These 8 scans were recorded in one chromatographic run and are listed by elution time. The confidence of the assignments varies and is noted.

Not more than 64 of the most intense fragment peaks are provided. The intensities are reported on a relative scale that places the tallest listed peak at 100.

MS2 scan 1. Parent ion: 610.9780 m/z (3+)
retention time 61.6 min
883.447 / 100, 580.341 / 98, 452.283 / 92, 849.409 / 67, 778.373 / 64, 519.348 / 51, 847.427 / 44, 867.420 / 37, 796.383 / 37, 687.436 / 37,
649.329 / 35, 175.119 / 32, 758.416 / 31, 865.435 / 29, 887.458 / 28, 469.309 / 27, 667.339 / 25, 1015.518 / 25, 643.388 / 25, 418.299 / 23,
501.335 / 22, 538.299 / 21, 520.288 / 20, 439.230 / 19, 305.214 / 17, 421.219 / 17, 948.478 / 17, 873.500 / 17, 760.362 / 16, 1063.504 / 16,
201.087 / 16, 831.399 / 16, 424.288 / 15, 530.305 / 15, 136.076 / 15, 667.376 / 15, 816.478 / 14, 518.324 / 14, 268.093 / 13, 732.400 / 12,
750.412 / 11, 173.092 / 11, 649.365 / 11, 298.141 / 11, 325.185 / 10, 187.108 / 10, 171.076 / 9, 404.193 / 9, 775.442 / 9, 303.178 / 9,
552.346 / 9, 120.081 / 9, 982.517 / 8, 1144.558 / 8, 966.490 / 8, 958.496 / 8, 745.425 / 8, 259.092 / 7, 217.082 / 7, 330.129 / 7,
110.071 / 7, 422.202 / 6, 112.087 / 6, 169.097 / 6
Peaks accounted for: no ion series assigned
Possible identities: unidentified
Observed mass: 1829.912 Da

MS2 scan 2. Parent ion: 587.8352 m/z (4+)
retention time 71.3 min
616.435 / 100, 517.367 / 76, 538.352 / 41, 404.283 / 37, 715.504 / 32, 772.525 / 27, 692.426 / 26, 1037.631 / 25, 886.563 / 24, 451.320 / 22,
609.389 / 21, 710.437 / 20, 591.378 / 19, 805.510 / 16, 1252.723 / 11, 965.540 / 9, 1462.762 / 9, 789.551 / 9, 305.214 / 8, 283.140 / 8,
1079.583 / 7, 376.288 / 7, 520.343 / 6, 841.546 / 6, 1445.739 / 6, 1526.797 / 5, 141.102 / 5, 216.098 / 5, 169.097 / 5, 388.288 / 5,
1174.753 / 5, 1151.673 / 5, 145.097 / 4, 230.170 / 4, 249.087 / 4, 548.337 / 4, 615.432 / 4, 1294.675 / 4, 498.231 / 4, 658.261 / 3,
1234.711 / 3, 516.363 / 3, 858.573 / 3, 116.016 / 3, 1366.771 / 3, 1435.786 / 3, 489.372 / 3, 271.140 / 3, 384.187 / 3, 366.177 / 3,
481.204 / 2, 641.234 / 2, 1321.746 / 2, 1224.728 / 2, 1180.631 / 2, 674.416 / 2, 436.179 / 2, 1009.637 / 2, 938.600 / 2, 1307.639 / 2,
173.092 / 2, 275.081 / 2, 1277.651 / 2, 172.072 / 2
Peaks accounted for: 141.102 internal-PA-CO; 169.097 internal-PA; 172.072 internal-GN; 216.098 internal-NT; 271.140 internal-VGN; 275.081 internal-NC(+57.02); 283.140 internal-NPA; 305.214 whole tag; 376.288 a1; 384.187 internal-PANT; 404.283 b1; 451.320 y1; 489.372 a2; 498.231 internal-PANTN; 517.367 b2; 520.343 y2-H2O; 538.352 y2; 591.378 y3-H2O; 609.389 y3; 616.435 b3; 658.261 internal-PANTNC(+57.02); 674.416 y4-H2O; 692.426 y4; 715.504 b4; 772.525 b5; 805.510 y5; 858.573 a6; 886.563 b6; 965.540 y6; 1037.631 b8-NH3; 1079.583 y7; 1151.673 b9-NH3; 1180.631 y8; 1252.723 b10-NH3; 1277.651 y9-NH3; 1294.675 y9; 1366.771 b11-NH3; 1445.739 y11-NH3; 1462.762 y11; 1526.797 b12-NH3
Possible identities:
* (+304.21)-VIVVGNPANTNC(+57.02)LT(-18.01)ASK(+304.21) 85%
Theoretical neutral mass: 2347.3179 Da
Matched intensity: 86%
Protein: Malate dehydrogenase, cytoplasmic (Mdh1, O88989)
Observed mass: 2347.312 Da

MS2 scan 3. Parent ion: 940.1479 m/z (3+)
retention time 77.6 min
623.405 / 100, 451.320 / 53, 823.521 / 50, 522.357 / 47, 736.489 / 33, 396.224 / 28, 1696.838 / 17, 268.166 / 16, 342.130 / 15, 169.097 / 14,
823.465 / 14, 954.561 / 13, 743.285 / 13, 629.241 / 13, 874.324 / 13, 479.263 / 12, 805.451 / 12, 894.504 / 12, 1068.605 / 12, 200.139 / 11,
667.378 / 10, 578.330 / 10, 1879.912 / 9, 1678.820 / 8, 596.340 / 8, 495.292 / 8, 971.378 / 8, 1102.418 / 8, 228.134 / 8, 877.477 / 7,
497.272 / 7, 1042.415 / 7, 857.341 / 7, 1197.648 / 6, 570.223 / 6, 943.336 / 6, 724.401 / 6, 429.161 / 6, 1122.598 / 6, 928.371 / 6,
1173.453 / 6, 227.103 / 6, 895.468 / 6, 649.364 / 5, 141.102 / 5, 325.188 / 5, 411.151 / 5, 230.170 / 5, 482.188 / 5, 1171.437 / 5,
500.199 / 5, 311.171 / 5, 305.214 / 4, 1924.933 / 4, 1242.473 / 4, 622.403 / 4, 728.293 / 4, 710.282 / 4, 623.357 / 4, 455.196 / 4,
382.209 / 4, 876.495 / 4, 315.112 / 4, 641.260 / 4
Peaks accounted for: 141.102 internal-PA-CO; 169.097 internal-PA; 200.139 a2; 227.103 internal-PE; 228.134 b2; 268.166 internal-PAV; 305.214 whole tag; 325.188 b3; 342.130 internal-PED; 396.224 b4; 429.161 internal-PEDS; 451.320 y1; 455.196 internal-PMPE; 495.292 b5; 497.272 internal-PAVQT; 500.199 internal-PEDSA; 522.357 y2; 570.223 internal-PMPED; 596.340 internal-PAVQTV; 623.357 b6; 623.405 y3; 629.241 internal-PEDSAE; 724.401 b7; 736.489 y4; 805.451 b8-H2O; 823.465 b8; 823.521 y5; 876.495 b9-H2O; 877.477 b9-NH3; 894.504 b9; 954.561 y6; 1068.605 y7; 1122.598 b11; 1197.648 y8; 1678.820 y13-H2O; 1696.838 y13; 1924.933 y15
Possible identities:
* NLPAVQTVAPMPEDSAENMSITAK(+304.21) 99%
Theoretical neutral mass: 2817.4213 Da
Matched intensity: 77%
Protein: Neurobeachin (Nbea, A0A8I6AP41)
Observed mass: 2817.422 Da

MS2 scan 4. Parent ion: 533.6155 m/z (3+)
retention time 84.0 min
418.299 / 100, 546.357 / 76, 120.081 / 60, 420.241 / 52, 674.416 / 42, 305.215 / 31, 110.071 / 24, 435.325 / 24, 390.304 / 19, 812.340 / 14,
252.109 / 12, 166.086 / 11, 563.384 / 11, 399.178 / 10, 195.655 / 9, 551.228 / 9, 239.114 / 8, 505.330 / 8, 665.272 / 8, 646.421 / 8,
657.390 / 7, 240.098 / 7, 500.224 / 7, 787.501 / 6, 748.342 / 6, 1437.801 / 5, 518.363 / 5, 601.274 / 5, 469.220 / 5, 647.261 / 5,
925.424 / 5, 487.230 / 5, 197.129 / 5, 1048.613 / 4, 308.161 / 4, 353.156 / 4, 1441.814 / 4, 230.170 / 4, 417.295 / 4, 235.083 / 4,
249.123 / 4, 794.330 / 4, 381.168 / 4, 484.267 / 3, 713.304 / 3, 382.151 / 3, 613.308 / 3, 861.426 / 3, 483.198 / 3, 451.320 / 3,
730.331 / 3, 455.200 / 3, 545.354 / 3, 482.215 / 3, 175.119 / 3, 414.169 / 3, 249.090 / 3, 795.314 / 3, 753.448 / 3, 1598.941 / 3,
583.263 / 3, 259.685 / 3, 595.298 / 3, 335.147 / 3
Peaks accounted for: 110.071 Imm-H; 120.081 Imm-F; 166.086 y1; 239.114 internal-HT; 249.090 internal-TM(+15.99); 249.123 y2-CH4SO; 252.109 internal-NH; 305.215 whole tag; 335.147 internal-NHT-H2O; 353.156 internal-NHT; 390.304 a1; 399.178 internal-FNH; 414.169 y3; 418.299 b1; 487.230 y4-CH4SO; 500.224 internal-FNHT; 518.363 a2; 546.357 b2; 551.228 y4; 601.274 y5-CH4SO; 646.421 a3; 647.261 y5-H2O; 657.390 b3-NH3; 665.272 y5; 674.416 b3; 748.342 y6-CH4SO; 787.501 b4; 794.330 y6-H2O; 795.314 y6-NH3; 812.340 y6; 861.426 y7-CH4SO; 925.424 y7; 1048.613 b6
Possible identities:
* (+304.21)-LQQLFNHTM(+15.99)F 99%
Theoretical neutral mass: 1597.8247 Da
Matched intensity: 72%
Observed mass: 1597.825 Da

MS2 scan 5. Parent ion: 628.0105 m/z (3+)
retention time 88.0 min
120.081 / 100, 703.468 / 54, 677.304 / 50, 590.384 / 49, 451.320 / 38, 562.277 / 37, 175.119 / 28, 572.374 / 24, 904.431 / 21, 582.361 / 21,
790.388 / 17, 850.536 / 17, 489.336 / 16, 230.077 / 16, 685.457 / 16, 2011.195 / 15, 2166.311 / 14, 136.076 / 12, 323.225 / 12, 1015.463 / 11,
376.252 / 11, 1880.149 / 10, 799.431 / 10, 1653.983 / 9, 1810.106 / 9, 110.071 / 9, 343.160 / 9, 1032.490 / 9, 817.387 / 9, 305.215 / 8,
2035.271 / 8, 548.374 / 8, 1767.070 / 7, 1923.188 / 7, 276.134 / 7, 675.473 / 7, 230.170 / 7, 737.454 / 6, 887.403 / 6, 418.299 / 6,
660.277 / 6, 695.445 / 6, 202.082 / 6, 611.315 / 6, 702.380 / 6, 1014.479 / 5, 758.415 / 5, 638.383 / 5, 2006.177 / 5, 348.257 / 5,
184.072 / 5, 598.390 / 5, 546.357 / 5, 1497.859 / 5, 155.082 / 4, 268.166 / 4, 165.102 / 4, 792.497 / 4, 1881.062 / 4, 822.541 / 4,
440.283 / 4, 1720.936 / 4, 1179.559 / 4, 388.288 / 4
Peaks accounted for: 120.081 Imm-F; 175.119 y1; 202.082 internal-N(+0.98)N-CO; 230.077 internal-N(+0.98)N; 276.134 internal-FQ; 305.215 whole tag; 343.160 internal-NIN(+0.98); 348.257 a1; 376.252 b1; 489.336 b2; 562.277 y4; 572.374 b3-H2O; 590.384 b3; 660.277 y5-NH3; 675.473 a4; 677.304 y5; 685.457 b4-H2O; 703.468 b4; 790.388 y6; 822.541 a5; 850.536 b5; 887.403 y7-NH3; 904.431 y7; 1015.463 y8-NH3; 1032.490 y8; 1179.559 y9
Possible identities:
* (+304.21)-ALTLFQNIN(+0.98)NC(+57.02)LR 99%
Theoretical neutral mass: 1881.0103 Da
Matched intensity: 64%
Observed mass: 1881.010 Da

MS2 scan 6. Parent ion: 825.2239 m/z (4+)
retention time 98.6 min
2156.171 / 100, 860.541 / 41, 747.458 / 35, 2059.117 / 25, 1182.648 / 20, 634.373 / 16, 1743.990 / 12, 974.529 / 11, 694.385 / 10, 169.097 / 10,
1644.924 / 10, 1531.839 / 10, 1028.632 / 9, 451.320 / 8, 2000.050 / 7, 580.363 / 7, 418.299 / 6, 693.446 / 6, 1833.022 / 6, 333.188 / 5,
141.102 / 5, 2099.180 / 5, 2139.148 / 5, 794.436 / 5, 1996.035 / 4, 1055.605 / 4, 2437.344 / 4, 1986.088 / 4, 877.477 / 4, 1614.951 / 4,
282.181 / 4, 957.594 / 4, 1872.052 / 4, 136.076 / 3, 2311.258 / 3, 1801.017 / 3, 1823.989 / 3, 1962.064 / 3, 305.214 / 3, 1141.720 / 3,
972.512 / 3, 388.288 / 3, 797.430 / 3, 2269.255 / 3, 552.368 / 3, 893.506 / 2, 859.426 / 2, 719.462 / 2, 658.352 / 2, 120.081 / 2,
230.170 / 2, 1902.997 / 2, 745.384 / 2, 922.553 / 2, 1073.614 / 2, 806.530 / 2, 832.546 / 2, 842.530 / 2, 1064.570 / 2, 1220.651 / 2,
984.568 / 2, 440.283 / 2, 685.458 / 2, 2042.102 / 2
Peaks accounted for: 141.102 internal-PA-CO; 169.097 internal-PA; 282.181 internal-LPA; 305.214 whole tag; 333.188 y3; 418.299 b1; 634.373 b3; 658.352 y6; 719.462 a4; 745.384 y7; 747.458 b4; 832.546 a5; 842.530 b5-H2O; 859.426 y8; 860.541 b5; 877.477 internal-PESMK(+304.21); 957.594 b6; 972.512 y9; 974.529 internal-PPESMK(+304.21); 1028.632 b7; 1141.720 b8; 1182.648 y11; 1614.951 y12; 1833.022 y14; 1962.064 y15; 2042.102 y16-NH3; 2059.117 y16; 2139.148 y17-NH3; 2156.171 y17; 2269.255 y18; 2437.344 y20
Possible identities:
* (+304.21)-ISELLPALPPESMK(+304.21)PLLNSPLDASR selected as M+1 99%
Theoretical neutral mass: 3295.8711 Da
Matched intensity: 71%
Protein: Family with sequence similarity 98, member C (Fam98c, F1LQ27)
Observed mass: 3296.866 Da (M+1 peak)

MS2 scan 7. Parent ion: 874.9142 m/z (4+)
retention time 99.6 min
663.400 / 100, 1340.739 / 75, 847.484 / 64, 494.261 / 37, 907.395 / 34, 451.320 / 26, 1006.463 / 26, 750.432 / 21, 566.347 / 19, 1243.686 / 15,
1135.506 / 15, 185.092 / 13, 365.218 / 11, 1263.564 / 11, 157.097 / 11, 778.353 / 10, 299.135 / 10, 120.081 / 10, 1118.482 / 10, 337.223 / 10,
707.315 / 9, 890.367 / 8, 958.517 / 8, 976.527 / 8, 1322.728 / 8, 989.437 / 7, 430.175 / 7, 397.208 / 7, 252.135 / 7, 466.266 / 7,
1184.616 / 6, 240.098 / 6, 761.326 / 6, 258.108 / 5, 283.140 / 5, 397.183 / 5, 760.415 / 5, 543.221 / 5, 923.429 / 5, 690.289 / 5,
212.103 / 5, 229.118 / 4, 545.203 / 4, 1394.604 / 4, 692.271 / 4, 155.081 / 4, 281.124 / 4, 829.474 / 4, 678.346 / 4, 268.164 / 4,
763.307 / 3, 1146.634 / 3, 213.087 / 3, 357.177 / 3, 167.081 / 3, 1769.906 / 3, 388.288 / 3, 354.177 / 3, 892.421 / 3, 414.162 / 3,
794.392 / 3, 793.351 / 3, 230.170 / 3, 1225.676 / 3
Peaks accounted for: 120.081 Imm-F; 155.081 internal-PG; 157.097 internal-PS-CO; 167.081 internal-PS-H2O; 185.092 internal-PS; 212.103 b2; 213.087 internal-DP; 229.118 internal-EV; 240.098 internal-EQ-H2O; 252.135 internal-PPG; 258.108 internal-EQ; 268.164 internal-PGI; 281.124 internal-PSN-H2O; 283.140 b3; 299.135 internal-PSN; 357.177 internal-VEQ; 365.218 internal-PPGI; 397.183 b4; 397.208 internal-PGIE; 414.162 internal-DPSN; 430.175 internal-PSNM; 451.320 y1; 494.261 internal-PPGIE; 543.221 b5-NH3; 566.347 y2; 663.400 y3; 690.289 b6-NH3; 707.315 b6; 750.432 y4; 761.326 b7-NH3; 778.353 b7; 829.474 y5-H2O; 847.484 y5; 890.367 b8-NH3; 907.395 b8; 958.517 y6-H2O; 976.527 y6; 989.437 b9-NH3; 1006.463 b9; 1118.482 b10-NH3; 1135.506 b10; 1146.634 y8; 1225.676 y9-H2O; 1243.686 y9; 1263.564 b11; 1322.728 y10-H2O; 1340.739 y10; 1394.604 b12; 1769.906 y14
Possible identities:
* NPANYFAEVEQMAFDPSNMPPGIEPSPDK(+304.21) 99%
Theoretical neutral mass: 3495.6287 Da
Matched intensity: 91%
Protein: Catalase (Cat, P04762)
Observed mass: 3495.628 Da

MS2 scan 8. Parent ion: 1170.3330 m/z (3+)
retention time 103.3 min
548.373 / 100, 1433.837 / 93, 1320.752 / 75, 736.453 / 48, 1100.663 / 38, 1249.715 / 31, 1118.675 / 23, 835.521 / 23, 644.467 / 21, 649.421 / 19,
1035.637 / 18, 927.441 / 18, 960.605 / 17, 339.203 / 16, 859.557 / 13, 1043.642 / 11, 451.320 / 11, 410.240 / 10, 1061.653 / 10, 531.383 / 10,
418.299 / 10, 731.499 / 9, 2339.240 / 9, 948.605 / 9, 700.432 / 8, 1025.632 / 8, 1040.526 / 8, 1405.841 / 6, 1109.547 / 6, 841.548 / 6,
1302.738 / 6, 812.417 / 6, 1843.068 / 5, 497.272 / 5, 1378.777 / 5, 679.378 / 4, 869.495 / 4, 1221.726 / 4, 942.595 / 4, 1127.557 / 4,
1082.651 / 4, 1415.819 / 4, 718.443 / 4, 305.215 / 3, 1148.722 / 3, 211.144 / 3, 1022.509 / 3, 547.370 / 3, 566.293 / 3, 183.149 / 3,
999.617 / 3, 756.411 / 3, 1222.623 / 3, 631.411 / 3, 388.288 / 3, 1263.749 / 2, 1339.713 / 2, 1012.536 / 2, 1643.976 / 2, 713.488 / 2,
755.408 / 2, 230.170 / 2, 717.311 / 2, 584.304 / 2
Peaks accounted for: 183.149 internal-IP-CO; 211.144 internal-IP; 305.215 whole tag; 339.203 internal-PLQ; 410.240 internal-PLQA; 418.299 b1; 451.320 y1; 497.272 internal-PLQAS; 531.383 b2; 548.373 y2; 584.304 internal-PLQASS; 631.411 y3-H2O; 644.467 b3; 649.421 y3; 713.488 b4-H2O; 718.443 y4-H2O; 731.499 b4; 736.453 y4; 835.521 y5; 841.548 b5-H2O; 859.557 b5; 942.595 b6-H2O; 948.605 y6; 960.605 b6; 1035.637 y7; 1043.642 b7-H2O; 1061.653 b7; 1100.663 b8-H2O; 1118.675 b8; 1148.722 y8; 1221.726 a9; 1249.715 b9; 1263.749 y9; 1302.738 b10-H2O; 1320.752 b10; 1378.777 y10; 1405.841 a11; 1415.819 b11-H2O; 1433.837 b11; 1643.976 b13; 1843.068 b15
Possible identities:
* (+304.21)-ILLSQTTGMAIPLQASSLDDISLVSTPK(+304.21) selected as M+1 99%
Theoretical neutral mass: 3506.9767 Da
Matched intensity: 86%
Protein: Nucleoprotein TPR (Tpr, F1MA98)
Observed mass: 3507.977 Da (M+1 peak)

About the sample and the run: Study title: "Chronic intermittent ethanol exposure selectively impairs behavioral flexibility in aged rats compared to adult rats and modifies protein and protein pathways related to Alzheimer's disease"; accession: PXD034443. Species of origin: Rattus norvegicus. Digest: trypsin. Data acquired on Q Exactive HF.